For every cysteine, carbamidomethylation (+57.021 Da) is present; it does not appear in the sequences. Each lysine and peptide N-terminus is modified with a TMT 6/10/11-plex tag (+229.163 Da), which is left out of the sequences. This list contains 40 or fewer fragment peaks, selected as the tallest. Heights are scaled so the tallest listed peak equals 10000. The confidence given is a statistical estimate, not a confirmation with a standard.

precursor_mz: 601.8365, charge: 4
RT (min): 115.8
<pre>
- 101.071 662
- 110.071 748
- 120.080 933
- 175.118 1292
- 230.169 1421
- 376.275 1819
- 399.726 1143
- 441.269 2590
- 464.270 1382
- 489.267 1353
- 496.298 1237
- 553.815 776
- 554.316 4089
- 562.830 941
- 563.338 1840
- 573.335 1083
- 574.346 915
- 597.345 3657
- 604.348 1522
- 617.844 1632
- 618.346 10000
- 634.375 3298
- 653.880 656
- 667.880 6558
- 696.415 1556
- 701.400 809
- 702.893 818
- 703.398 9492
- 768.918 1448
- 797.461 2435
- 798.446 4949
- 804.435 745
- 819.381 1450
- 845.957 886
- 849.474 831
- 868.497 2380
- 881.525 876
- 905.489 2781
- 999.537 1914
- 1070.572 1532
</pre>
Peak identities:
| m/z | ion |
|---|---|
| 101.071 | imm. Q |
| 110.071 | imm. H |
| 175.118 | y1 |
| 230.169 | tag ion |
| 441.269 | b3++ |
| 496.298 | y4 |
| 554.316 | b5++ |
| 597.345 | y5 |
| 618.346 | b6++ |
| 667.880 | b7++ |
| 696.415 | y6 |
| 703.398 | b8++ |
| 768.918 | b9++ |
| 797.461 | y7 |
| 804.435 | b10++ |
| 845.957 | b11-H2O++ |
| 868.497 | y8 |
| 881.525 | b3 |
| 999.537 | y9 |
| 1070.572 | y10 |
ID: KYMPEQVAMATVTALHR (99%)
Formula: C101[13C]8H180N26[15N]2O28S2; Precursor mass error: -0.1 ppm; From protein: Fructose-bisphosphate aldolase (ALDOB, A0ABI7WN22); Residues: 271-287; Species: Felis catus; Neutral mass: 2403.317 Da; Order taken from the database: K1-M3, P4-E5, A14-H16

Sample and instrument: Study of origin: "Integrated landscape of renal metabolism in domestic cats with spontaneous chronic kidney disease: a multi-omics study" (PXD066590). The sample analysed here came from Felis catus. Tissue bead-beaten in RIPA, spiked with beta-lactoglobulin, reduced, alkylated, acetone precipitated, trypsin/Lys-C digested, TMT 6-plex labelled, pooled, RP and SCX cleaned; nanoLC-MS/MS on Orbitrap Fusion Lumos, three injections per TMT set. Conditions of this sample: material: kidney cortex. The enzyme used for digestion was trypsin. Instrument of acquisition: Orbitrap Fusion Lumos.